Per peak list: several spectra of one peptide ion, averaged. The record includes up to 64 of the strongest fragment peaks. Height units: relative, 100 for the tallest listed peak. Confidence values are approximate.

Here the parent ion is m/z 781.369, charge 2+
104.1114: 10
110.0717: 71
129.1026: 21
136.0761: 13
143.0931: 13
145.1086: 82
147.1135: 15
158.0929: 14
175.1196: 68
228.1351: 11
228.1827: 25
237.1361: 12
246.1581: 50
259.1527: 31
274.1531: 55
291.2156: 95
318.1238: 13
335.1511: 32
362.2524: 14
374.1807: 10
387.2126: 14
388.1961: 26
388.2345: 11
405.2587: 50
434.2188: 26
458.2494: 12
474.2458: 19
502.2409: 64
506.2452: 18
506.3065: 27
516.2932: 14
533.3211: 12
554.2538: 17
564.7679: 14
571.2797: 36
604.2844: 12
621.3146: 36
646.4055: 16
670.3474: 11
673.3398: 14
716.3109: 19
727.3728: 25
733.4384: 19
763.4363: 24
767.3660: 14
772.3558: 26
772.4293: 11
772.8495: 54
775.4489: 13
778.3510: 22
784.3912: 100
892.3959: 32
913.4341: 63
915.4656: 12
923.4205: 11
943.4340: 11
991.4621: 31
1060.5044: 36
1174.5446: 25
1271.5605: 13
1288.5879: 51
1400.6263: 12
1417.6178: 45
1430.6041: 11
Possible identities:
  (+144.10)-ENNFEGGVHVC(+57.02)R	99%
PTMs: an iTRAQ 4-plex tag on the N-terminus and carbamidomethylation on C11 | Backbone bonds with an ion: 11 of 11 | Order not shown by the fragments: none
Matched peaks:
104.1114: 10 = unknown
110.0717: 71 = imm(H)
129.1026: 21 = unknown
136.0761: 13 = unknown
143.0931: 13 = unknown
145.1086: 82 = intact tag
147.1135: 15 = unknown
158.0929: 14 = y1-NH3
175.1196: 68 = y1
228.1351: 11 = unknown
228.1827: 25 = unknown
237.1361: 12 = int VH
246.1581: 50 = a1
259.1527: 31 = unknown
274.1531: 55 = b1
291.2156: 95 = unknown
318.1238: 13 = y2-NH3
335.1511: 32 = y2
362.2524: 14 = unknown
374.1807: 10 = unknown
387.2126: 14 = unknown
388.1961: 26 = b2
388.2345: 11 = unknown
405.2587: 50 = unknown
434.2188: 26 = y3
458.2494: 12 = unknown
474.2458: 19 = a3
502.2409: 64 = b3
506.2452: 18 = unknown
506.3065: 27 = unknown
516.2932: 14 = unknown
533.3211: 12 = unknown
554.2538: 17 = y4-NH3
564.7679: 14 = b9^2
571.2797: 36 = y4
604.2844: 12 = unknown
621.3146: 36 = unknown
646.4055: 16 = unknown
670.3474: 11 = y5
673.3398: 14 = unknown
716.3109: 19 = unknown
727.3728: 25 = y6
733.4384: 19 = unknown
763.4363: 24 = unknown
767.3660: 14 = y7-NH3
772.3558: 26 = unknown
772.4293: 11 = unknown
772.8495: 54 = unknown
775.4489: 13 = unknown
778.3510: 22 = b5
784.3912: 100 = y7
892.3959: 32 = b7
913.4341: 63 = y8
915.4656: 12 = unknown
923.4205: 11 = unknown
943.4340: 11 = unknown
991.4621: 31 = b8
1060.5044: 36 = y9
1174.5446: 25 = y10
1271.5605: 13 = y11-NH3
1288.5879: 51 = y11
1400.6263: 12 = unknown
1417.6178: 45 = unknown
1430.6041: 11 = unknown

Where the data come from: The sample was obtained from Plasmodium falciparum. Note that fragmentation was by HCD.